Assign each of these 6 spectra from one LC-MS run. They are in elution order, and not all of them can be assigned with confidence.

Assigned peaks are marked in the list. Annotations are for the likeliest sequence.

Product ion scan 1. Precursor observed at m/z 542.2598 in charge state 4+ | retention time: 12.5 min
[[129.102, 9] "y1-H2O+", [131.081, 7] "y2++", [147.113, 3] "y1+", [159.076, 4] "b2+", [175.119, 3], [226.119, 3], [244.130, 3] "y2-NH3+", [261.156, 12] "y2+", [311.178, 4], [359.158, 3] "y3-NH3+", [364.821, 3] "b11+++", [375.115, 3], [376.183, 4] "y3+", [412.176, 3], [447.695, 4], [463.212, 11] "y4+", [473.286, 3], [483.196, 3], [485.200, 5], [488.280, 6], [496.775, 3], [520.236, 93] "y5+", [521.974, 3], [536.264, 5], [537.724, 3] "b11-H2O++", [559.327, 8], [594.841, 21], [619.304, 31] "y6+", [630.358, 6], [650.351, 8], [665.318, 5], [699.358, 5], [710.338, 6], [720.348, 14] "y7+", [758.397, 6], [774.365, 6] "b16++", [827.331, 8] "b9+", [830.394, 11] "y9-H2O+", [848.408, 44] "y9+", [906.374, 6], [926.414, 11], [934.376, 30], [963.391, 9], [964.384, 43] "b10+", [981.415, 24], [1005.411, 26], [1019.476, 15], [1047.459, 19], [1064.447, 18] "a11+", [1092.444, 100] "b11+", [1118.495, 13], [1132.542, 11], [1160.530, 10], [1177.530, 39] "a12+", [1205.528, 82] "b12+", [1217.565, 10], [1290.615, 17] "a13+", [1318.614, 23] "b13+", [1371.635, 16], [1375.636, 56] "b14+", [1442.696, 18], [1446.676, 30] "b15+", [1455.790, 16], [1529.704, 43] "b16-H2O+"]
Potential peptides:
1. SAD(-18.01)GDEGGRHQLIGATVGSDNK, 0.40
2. SADGD(-18.01)EGGRHQLIGATVGSDNK, 0.40
3. SADGDE(-18.01)GGRHQLIGATVGSDNK, 0.10

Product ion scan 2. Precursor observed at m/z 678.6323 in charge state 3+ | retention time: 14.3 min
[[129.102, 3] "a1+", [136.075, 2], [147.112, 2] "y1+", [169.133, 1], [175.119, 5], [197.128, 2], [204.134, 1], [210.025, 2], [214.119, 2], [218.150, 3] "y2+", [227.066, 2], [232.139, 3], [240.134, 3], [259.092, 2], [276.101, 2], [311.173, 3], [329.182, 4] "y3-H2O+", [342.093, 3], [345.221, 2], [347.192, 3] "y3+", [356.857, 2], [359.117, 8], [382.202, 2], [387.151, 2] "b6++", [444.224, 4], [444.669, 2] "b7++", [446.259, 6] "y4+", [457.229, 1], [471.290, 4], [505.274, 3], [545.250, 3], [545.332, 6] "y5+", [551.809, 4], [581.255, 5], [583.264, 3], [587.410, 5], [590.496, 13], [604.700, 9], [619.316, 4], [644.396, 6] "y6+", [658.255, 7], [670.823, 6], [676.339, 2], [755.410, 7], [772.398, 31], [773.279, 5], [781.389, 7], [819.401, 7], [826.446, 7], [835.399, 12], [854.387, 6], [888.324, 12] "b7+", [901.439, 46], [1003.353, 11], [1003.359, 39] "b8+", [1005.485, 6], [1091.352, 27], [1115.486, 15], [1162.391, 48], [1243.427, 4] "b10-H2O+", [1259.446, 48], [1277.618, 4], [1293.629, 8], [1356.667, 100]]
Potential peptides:
1. (+27.99)-KRDDDDDDEEEVVVEAK, 0.35
2. K(+27.99)RDDDDDDEEEVVVEAK, 0.30

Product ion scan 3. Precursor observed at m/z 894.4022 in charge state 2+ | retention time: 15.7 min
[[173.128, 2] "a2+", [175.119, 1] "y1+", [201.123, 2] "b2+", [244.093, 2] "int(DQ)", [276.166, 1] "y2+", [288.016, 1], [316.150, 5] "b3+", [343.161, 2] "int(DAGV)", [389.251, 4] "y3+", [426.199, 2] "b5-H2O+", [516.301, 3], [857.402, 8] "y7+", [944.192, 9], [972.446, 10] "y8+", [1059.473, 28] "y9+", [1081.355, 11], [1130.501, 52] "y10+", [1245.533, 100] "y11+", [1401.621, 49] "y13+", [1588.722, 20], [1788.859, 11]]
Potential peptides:
1. SIDAGVDASDDQQD(-18.01)ITR, 0.40
2. SIDAGVDASDD(-18.01)QQDITR, 0.40

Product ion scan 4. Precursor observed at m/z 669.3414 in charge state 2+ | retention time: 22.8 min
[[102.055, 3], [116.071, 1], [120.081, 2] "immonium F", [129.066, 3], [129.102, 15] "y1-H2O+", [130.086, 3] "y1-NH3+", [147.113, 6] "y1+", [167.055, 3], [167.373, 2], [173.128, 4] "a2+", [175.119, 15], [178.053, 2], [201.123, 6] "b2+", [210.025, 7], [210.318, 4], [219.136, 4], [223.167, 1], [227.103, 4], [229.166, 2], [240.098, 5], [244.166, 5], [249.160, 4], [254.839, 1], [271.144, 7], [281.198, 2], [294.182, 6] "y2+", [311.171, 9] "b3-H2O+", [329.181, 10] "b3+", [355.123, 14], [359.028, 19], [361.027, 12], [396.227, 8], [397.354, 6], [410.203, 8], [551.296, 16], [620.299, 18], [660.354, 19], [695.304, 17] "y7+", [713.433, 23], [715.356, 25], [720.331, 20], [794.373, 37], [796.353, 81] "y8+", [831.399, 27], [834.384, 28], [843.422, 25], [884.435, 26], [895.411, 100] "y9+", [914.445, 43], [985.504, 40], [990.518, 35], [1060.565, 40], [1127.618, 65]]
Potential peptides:
1. ISQLVTGGDGDFK as its M+1 isotope, 0.99
Molecular formula: C58H93N15O21; Monoisotopic mass: 1335.6670 Da; Intensity explained: 29%

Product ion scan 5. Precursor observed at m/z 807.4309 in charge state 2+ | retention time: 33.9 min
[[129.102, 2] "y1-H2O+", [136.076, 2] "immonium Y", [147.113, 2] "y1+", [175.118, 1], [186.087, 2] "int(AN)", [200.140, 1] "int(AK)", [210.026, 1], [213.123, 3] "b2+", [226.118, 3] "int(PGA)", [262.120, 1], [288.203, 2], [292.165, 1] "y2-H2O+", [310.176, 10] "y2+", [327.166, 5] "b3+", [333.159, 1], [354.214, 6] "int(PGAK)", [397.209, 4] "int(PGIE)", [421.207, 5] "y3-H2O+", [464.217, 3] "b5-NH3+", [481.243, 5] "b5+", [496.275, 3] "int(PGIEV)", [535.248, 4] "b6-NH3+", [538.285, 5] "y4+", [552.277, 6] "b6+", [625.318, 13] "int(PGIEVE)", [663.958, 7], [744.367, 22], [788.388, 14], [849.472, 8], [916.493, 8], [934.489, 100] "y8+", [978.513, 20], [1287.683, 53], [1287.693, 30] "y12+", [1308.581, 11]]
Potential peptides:
1. (+27.99)-LANPGAKPGIEVEYK, 0.90
Molecular formula: C73H116N18O23; Monoisotopic mass: 1612.8461 Da; Intensity explained: 59%

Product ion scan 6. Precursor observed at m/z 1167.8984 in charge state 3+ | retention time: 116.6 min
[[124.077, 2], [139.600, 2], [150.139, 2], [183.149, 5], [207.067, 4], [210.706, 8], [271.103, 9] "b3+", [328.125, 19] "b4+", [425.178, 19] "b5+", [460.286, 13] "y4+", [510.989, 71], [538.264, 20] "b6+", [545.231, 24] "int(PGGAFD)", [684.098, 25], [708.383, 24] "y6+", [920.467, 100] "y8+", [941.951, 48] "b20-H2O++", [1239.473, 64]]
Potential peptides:
1. (+27.99)-ANGGPLGEGLDPLHPGGAFDPLGLADDPDTFAELK, 0.40

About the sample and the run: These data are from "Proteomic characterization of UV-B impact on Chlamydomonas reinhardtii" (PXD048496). The sample was taken from Chlamydomonas reinhardtii. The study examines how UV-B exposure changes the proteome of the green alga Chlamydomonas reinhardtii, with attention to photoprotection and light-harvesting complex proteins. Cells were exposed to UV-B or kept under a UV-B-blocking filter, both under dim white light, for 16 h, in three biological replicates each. Conditions of this sample: material: cells, membrane-enriched pellet; treatment: UV-B; time: 16 h; medium: High Salt Medium. Proteins were digested with trypsin. MS/MS acquired on Q Exactive HF.